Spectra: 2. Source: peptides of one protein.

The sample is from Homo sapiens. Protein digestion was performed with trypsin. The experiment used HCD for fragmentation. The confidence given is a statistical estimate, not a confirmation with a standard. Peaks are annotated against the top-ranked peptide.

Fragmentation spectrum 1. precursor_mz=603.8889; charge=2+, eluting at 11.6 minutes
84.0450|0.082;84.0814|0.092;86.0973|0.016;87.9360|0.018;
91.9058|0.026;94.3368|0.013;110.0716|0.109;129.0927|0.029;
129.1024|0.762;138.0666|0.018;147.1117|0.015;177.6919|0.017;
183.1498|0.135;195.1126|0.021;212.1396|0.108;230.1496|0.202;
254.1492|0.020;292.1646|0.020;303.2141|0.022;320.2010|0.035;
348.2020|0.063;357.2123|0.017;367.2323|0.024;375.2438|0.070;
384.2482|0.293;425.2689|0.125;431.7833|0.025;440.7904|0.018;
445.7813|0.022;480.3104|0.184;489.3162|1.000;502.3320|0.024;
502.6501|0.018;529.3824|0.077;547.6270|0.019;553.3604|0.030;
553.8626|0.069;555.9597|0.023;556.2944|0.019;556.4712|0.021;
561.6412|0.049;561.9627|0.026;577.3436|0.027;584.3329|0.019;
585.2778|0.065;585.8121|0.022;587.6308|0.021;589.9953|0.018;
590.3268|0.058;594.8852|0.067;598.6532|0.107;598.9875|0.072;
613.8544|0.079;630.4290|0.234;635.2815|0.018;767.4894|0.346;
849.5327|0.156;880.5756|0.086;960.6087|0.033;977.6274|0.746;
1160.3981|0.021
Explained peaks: y1 +K 147.11, y2 +R 303.21, y4 +II 529.38, y5 +T 630.43, y6 +H 767.49, y6^2 384.25, y7 +I 880.58, y7^2 440.79, y8 +P 977.63, y8^2 489.32, y9^2 +K 553.36, b2 +TK 230.15, b5 +PIH 577.34, y1-H2O 129.10, y6-H2O^2 375.24, y7-H2O^2 431.78, y8-NH3 960.61, y8-H2O^2 480.31, b2-H2O 212.14, p-H2O^2 594.89, internal-PIH 348.20, imm K-NH3 84.08, imm L/I 86.10, imm H 110.07
Shortlist:
#1 TKPIHTIIRK, 0.99

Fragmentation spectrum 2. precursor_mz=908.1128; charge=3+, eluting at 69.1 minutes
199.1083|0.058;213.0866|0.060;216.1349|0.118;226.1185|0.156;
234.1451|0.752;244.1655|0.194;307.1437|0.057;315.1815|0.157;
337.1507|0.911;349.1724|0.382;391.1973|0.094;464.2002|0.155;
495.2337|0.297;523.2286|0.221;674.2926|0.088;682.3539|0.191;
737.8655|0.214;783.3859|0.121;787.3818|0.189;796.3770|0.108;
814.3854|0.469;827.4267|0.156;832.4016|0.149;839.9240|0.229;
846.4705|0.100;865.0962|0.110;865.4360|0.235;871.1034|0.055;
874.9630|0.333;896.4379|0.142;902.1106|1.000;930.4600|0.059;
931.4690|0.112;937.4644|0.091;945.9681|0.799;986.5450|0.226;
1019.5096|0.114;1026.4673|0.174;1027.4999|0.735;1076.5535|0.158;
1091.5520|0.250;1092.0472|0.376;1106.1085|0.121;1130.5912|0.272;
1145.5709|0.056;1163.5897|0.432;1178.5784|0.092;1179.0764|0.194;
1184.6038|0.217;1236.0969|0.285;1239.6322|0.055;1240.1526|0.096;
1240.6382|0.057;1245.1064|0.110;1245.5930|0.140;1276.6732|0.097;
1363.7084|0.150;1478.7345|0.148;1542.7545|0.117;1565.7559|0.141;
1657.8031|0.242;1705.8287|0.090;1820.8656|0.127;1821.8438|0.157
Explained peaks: y2 +SK 234.15, y3 +D 349.17, y4 +D 464.20, y7 +RIL 846.47, y9 +TE 1076.55, y10 +S 1163.59, y11 +I 1276.67, y12 +S 1363.71, y12^2 682.35, y13 +D 1478.73, y14 +S 1565.76, y14^2 783.39, y15^2 +I 839.92, y17^2 +PD 945.97, y18^2 +Y 1027.50, y19^2 +K 1091.55, y20^2 +W 1184.60, y22^3 +PQ 865.10, b6 832.40, b21^2 1245.11, y2-H2O 216.13, y10-H2O 1145.57, y17-NH3^2 937.46, b3-H2O 337.15, b4-H2O 523.23, b6-H2O 814.39, b8-H2O 1026.47, b20-H2O^2 1178.58, b20-NH3^2 1179.08, b21-H2O^2 1236.10, a2 199.11, p-H2O^3 902.11, internal-PD 213.09, internal-PQ 226.12, internal-WK 315.18, y22^3 iso1 865.44, y19^2 iso1 1092.05
Shortlist:
#1 EPQWKYPDISDSISTERILDDSK, 0.99

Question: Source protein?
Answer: MAX gene-associated protein (MGA, Q8IWI9).